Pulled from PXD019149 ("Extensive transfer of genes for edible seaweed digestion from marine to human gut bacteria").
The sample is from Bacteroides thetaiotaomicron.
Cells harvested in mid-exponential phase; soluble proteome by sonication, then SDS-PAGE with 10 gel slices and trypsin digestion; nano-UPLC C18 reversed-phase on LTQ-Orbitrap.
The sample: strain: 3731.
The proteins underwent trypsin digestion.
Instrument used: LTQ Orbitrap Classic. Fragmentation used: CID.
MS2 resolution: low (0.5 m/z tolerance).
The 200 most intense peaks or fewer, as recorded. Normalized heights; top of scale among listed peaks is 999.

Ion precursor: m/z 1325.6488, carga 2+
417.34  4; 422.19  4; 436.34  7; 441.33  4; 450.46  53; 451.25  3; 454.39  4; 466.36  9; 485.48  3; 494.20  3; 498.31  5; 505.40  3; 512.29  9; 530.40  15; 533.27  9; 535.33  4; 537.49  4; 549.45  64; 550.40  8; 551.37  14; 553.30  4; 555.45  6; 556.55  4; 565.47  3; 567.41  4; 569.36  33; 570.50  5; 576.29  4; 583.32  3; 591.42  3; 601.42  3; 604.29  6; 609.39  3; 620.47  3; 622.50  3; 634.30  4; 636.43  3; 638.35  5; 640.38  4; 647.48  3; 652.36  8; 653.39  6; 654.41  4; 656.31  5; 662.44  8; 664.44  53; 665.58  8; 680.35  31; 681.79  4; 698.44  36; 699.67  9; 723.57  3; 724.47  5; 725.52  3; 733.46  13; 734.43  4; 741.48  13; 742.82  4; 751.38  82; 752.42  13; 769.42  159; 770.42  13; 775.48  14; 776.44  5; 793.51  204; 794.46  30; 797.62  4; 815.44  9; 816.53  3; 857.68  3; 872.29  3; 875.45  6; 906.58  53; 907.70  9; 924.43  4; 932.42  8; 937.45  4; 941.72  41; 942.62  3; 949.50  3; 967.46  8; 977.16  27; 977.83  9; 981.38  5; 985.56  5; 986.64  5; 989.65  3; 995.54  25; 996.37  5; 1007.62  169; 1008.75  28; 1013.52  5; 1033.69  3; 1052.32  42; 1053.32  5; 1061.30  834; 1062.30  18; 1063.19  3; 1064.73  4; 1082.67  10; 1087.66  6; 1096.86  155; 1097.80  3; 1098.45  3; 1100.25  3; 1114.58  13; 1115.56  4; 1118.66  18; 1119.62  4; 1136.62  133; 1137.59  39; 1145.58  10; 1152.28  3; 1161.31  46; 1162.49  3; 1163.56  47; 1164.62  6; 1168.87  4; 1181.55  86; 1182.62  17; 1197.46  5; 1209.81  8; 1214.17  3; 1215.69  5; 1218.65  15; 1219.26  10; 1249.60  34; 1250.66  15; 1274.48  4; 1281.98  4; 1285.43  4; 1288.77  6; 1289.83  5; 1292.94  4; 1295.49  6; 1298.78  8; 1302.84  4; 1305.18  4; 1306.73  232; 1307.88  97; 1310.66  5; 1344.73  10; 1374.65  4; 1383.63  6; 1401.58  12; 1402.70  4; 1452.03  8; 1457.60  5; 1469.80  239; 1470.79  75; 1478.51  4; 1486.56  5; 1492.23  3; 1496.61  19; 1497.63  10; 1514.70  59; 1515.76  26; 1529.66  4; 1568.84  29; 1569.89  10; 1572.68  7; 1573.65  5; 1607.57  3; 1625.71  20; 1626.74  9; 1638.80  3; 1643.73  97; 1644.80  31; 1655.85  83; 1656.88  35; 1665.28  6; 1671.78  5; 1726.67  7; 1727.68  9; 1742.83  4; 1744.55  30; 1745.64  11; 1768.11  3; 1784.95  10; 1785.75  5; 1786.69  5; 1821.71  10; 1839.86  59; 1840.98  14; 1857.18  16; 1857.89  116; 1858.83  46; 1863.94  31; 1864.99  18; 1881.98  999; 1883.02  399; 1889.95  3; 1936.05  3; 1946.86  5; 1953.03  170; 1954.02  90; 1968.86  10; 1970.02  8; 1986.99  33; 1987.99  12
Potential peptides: {"LTDEAPAAPESVYGLETIEDVFQR": "99%"}
PTMs: none; Formula: C117H180N28O42; Theoretical neutral mass: 2649.2810 Da; Matched intensity: 85%; Bonds covered: 17 of 23; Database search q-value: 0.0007; Source protein: Bacterodales T6SS protein TssB (ERS852511_03992, A0A174SYS8); Protein positions: 35-58; Taxon: Bacteroides thetaiotaomicron; Precursor neutral mass: 2649.283 Da; Residues whose order the peaks leave open: L1-D3, P6-A7, P9-E10, F22-R24
Assigned peaks: y3 450.46, y4 549.45, y4 isotope 550.40, y5 664.44, y5 isotope 665.58, b7-H2O 680.35, b7 698.44, b8-H2O 751.38, b8-H2O isotope 752.42, b8 769.42, b8 isotope 770.42, y6 793.51, y6 isotope 794.46, y7 906.58, y7 isotope 907.70, y16++ 941.72, y17++ 977.16, b10 995.54, b10 isotope 996.37, y8 1007.62, y8 isotope 1008.75, y19++ 1061.30, y20++ 1096.86, y9 1136.62, y9 isotope 1137.59, y21++ 1161.31, b12-H2O 1163.56, b12-H2O isotope 1164.62, b12 1181.55, b12 isotope 1182.62, y10 1249.60, y10 isotope 1250.66, y11 1306.73, y11 isotope 1307.88, y12 1469.80, y12 isotope 1470.79, b15 1514.70, b15 isotope 1515.76, y13 1568.84, y13 isotope 1569.89, b16-H2O 1625.71, b16-H2O isotope 1626.74, b16 1643.73, b16 isotope 1644.80, y14 1655.85, y14 isotope 1656.88, b18-H2O 1839.86, b18-H2O isotope 1840.98, b18 1857.89, b18 isotope 1858.83, y16-H2O 1863.94, y16 1881.98, y16 isotope 1883.02, y17 1953.03, y17 isotope 1954.02, b19 1986.99, b19 isotope 1987.99